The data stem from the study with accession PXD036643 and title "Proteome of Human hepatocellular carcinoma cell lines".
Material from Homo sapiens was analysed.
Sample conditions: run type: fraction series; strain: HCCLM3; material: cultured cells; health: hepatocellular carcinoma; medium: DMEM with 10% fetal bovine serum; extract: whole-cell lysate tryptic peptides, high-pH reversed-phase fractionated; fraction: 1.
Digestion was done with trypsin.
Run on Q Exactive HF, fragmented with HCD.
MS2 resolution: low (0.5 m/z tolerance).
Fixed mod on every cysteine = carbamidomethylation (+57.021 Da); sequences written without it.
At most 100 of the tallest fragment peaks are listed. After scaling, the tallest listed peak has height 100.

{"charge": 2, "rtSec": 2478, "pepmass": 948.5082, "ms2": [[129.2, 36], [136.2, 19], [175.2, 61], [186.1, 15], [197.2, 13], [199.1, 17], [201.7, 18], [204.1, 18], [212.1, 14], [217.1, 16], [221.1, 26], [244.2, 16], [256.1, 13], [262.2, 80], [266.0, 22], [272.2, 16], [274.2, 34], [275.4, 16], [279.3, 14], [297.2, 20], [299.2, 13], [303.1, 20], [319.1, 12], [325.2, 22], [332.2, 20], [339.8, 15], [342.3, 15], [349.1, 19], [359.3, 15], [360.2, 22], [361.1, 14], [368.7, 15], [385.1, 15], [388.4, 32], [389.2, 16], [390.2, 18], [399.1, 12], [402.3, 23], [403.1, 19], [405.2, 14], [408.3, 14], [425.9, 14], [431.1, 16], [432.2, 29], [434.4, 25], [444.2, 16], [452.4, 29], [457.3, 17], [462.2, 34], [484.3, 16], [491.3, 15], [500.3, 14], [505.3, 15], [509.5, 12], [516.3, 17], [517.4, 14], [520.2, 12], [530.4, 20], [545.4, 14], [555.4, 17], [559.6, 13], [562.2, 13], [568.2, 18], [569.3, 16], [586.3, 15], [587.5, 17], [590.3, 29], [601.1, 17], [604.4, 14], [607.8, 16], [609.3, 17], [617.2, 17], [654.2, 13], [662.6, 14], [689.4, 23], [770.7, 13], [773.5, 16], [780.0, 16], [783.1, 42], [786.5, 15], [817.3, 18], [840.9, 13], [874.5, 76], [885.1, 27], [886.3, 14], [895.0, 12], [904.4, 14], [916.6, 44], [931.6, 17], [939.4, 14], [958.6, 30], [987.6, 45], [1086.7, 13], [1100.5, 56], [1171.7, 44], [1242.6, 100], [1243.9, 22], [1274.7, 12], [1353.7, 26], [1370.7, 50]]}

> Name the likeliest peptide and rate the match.
KLM[Oxidation]HQAALLGQALQDSR
Estimated confidence: 99%

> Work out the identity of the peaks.
175.2 is y1+ | 244.2 is y2-H2O+ | 262.2 is y2+ | 360.2 is y3-NH3+ | 389.2 is b3+ | 505.3 is y4+ | 689.4 is y6+ | 817.3 is y7+ | 874.5 is y8+ | 987.6 is y9+ | 1100.5 is y10+ | 1171.7 is y11+ | 1242.6 is y12+ | 1370.7 is y13+

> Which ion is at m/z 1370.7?
You are looking at y13+ at m/z 1370.7, which corresponds to the last 13 residues (QAALLGQALQDSR), charge 1+.

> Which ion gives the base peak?
What appears at m/z 1242.6 is y12+, namely the last 12 residues (AALLGQALQDSR), charge 1+.

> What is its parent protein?
Thioredoxin reductase 1, cytoplasmic (TXNRD1, Q16881), residues 218 to 234.